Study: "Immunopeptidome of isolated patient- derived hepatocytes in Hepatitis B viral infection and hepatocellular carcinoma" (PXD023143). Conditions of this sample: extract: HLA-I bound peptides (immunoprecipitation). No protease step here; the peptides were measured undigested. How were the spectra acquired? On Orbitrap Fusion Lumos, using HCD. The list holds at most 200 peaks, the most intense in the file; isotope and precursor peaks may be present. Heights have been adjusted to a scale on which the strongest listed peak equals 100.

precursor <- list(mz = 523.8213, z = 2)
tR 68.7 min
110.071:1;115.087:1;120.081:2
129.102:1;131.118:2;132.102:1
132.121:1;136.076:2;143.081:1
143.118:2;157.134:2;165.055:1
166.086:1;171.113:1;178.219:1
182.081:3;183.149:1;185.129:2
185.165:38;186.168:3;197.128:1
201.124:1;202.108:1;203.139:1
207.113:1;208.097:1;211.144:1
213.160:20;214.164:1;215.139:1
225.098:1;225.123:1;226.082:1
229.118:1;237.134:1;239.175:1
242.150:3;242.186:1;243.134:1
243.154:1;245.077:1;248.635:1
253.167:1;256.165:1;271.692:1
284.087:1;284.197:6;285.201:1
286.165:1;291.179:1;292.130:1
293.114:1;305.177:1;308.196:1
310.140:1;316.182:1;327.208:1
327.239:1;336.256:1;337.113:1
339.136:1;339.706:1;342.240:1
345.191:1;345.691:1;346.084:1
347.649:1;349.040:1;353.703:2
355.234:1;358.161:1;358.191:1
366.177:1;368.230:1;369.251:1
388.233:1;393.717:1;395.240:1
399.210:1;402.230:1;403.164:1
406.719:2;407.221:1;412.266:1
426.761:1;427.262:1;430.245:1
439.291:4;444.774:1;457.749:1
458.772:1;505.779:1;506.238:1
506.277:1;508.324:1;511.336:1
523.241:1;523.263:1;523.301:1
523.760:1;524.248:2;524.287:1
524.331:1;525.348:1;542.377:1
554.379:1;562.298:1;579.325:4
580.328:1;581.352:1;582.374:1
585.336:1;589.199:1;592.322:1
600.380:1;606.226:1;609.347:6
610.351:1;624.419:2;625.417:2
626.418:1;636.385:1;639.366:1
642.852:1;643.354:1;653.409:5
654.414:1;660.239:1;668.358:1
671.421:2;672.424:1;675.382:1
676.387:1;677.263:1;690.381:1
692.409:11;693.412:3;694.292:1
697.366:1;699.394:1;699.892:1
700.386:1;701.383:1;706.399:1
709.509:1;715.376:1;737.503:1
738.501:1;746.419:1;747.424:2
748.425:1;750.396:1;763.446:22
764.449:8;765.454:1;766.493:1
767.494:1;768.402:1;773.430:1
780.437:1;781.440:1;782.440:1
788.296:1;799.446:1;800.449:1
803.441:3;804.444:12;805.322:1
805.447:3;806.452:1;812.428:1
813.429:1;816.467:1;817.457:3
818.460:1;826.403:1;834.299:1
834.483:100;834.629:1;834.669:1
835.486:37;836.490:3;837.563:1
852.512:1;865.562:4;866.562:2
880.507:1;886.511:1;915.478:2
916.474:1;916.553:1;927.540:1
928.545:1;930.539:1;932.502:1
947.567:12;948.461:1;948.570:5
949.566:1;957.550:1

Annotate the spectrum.
182.081 = y1+ +Y | 310.140 = y2+ +Q | 579.325 = y4+ +RL | 692.409 = y5+ +L | 763.446 = y6+ +A | 834.483 = y7+ +A | 947.567 = y8+ +L | 213.160 = b2+ +VL | 284.197 = b3+ +A | 355.234 = b4+ +A | 624.419 = b6+ +LR | 737.503 = b7+ +L | 369.251 = b7++ | 865.562 = b8+ +Q | 292.130 = y2-H2O+ | 293.114 = y2-NH3+ | 562.298 = y4-NH3+ | 675.382 = y5-NH3+ | 746.419 = y6-NH3+ | 817.457 = y7-NH3+ | 930.539 = y8-NH3+ | 185.165 = a2+ | 327.239 = a4+ | 709.509 = a7+ | 837.563 = a8+ | 115.087 = internal AA-CO | 143.081 = internal AA | 157.134 = internal LA-CO | 185.129 = internal LA | 242.150 = internal LQ | 256.165 = internal LAA | 412.266 = internal AALR | 511.336 = internal LRLQ | 136.076 = Y immonium | 186.168 = a2+ isotope | 214.164 = b2+ isotope | 243.154 = internal LQ isotope | 285.201 = b3+ isotope | 580.328 = y4+ isotope | 676.387 = y5-NH3+ isotope | 693.412 = y5+ isotope | 738.501 = b7+ isotope | 764.449 = y6+ isotope | 765.454 = y6+ 2nd isotope | 818.460 = y7-NH3+ isotope | 835.486 = y7+ isotope | 836.490 = y7+ 2nd isotope | 866.562 = b8+ isotope | 948.570 = y8+ isotope | 949.566 = y8+ 2nd isotope

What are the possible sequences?
VLAALRLQY
Conf.: almost certain, 99%

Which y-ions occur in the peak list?
y1, y2, y4, y5, y6, y7 and y8.

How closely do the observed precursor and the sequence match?
Calculated m/z 523.8215 implies an error of -0.4 ppm.

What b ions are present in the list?
b2, b3, b4, b6, b7 and b8.